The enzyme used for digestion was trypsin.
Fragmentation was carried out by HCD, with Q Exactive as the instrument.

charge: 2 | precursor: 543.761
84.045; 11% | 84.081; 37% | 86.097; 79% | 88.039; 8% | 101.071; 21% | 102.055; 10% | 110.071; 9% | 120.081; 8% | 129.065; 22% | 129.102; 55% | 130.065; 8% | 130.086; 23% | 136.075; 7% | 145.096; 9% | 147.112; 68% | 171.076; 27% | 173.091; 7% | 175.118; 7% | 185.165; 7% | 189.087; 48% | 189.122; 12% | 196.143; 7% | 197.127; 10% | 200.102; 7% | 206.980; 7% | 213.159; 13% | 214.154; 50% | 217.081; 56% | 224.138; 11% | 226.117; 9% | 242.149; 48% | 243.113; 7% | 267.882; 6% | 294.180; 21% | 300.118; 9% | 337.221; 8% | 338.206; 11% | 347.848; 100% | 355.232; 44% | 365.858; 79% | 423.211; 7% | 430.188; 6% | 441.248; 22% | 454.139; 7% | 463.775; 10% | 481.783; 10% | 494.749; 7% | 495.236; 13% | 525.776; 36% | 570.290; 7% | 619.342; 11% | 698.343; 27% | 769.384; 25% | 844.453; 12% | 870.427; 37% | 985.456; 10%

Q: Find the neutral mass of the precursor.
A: Evaluating 2 × (m/z − 1.00728) gives 1085.507 Da.

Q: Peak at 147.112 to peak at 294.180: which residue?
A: The difference is 147.068, which corresponds to phenylalanine (F), residue mass 147.068.

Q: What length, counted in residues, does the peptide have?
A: 9 residues.

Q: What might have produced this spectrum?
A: {"TDTAQEFFK": "very strong, 99%"}

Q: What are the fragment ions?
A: 84.045 = immonium E-H2O, 84.081 = immonium K-NH3, 88.039 = immonium D, 101.071 = immonium Q, 102.055 = immonium E, 120.081 = immonium F, 129.102 = y1-H2O, 130.086 = y1-NH3, 147.112 = y1, 189.087 = a2, 217.081 = b2, 294.180 = y2, 300.118 = b3-H2O, 430.188 = int. TAQE, 441.248 = y3, 570.290 = y4, 698.343 = y5, 769.384 = y6, 870.427 = y7, 985.456 = y8

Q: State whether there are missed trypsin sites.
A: Missed sites: 0.

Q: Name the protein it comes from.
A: Eisosome protein SEG1 (SEG1, Q04279), residues 797 to 805.

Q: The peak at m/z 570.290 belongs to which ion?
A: At m/z 570.290 the ion is y4, which denotes the last 4 residues (EFFK), charge 1+.